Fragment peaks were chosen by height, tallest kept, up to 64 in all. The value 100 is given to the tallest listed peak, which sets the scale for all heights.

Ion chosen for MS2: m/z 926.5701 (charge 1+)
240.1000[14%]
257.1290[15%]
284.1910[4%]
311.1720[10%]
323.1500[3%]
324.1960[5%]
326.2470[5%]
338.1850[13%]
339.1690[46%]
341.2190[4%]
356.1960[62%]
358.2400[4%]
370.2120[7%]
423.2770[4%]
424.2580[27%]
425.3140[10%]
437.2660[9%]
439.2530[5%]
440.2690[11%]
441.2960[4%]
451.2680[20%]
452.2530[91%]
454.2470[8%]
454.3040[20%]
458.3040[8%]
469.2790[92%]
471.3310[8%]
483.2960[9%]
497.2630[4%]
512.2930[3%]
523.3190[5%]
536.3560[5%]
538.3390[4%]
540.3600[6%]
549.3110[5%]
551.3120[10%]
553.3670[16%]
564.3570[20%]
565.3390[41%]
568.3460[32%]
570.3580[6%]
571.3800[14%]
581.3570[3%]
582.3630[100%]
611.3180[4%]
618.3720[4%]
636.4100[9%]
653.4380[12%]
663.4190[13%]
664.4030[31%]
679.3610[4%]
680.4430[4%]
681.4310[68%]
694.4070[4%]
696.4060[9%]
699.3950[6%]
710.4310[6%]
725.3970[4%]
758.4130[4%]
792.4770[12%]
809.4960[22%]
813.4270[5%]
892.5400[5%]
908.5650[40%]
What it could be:
* QQVILVQV	0.99
Molecular formula: C42H75N11O12
Theoretical neutral mass: 925.5597 Da
Precursor mass error: +3.4 ppm
Intensity explained: 66%
Backbone bonds with an ion: 6 of 7
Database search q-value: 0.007
Annotated peaks: [(257.1290, "b2+"), (326.2470, "internal VIL"), (341.2190, "internal QVI"), (356.1960, "b3+"), (425.3140, "internal VILV"), (451.2680, "b4-H2O+"), (452.2530, "b4-NH3+"), (454.3040, "internal QVIL"), (458.3040, "y4+"), (469.2790, "b4+"), (564.3570, "b5-H2O+"), (565.3390, "b5-NH3+"), (571.3800, "y5+"), (582.3630, "b5+"), (653.4380, "y6-NH3+"), (663.4190, "b6-H2O+"), (664.4030, "b6-NH3+"), (681.4310, "b6+"), (792.4770, "b7-NH3+"), (809.4960, "b7+"), (908.5650, "p-H2O+")]

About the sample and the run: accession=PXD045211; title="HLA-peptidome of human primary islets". The sample analysed here came from Homo sapiens. Recorded for this sample: material: pancreatic islets; clinical group: non-diabetic donor; treatment: none (untreated); extract: HLA class I-bound peptides (W6/32 immunoprecipitation). Sample preparation did not include digestion with a protease. The mass spectrometer used for acquisition was timsTOF SCP.